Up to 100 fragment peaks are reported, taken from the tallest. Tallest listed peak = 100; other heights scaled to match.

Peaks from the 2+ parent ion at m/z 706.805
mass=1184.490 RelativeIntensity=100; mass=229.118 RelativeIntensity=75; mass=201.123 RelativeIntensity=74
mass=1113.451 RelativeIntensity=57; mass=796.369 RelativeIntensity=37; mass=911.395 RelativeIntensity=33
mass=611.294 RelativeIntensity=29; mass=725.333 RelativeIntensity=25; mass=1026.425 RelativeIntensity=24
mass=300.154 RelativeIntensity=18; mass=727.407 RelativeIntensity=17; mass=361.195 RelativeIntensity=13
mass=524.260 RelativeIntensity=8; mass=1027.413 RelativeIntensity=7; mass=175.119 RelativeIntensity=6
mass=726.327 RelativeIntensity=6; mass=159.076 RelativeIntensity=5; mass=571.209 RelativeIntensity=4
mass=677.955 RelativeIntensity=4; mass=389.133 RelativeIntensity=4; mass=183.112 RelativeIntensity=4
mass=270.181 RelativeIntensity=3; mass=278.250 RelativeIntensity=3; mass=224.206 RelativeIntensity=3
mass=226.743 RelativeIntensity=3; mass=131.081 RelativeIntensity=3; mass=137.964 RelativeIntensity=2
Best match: VEASDDANSYWR
How sure: firm
Bond coverage: 10 of 11
From protein: Stromal cell-derived factor 2-like protein 1 (SDF2L1, Q9HCN8)
Position in protein: 72-83
Precursor neutral mass: 1411.595 Da
Residues the ladder does not order: V1-E2
Annotation: 131.081 (int. AS-CO); 159.076 (int. AS); 175.119 (y1); 201.123 (a2); 229.118 (b2); 300.154 (b3); 361.195 (y2); 524.260 (y3); 611.294 (y4); 725.333 (y5); 796.369 (y6); 911.395 (y7); 1026.425 (y8); 1113.451 (y9); 1184.490 (y10)

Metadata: Organism: Homo sapiens. Fragmentation method: HCD.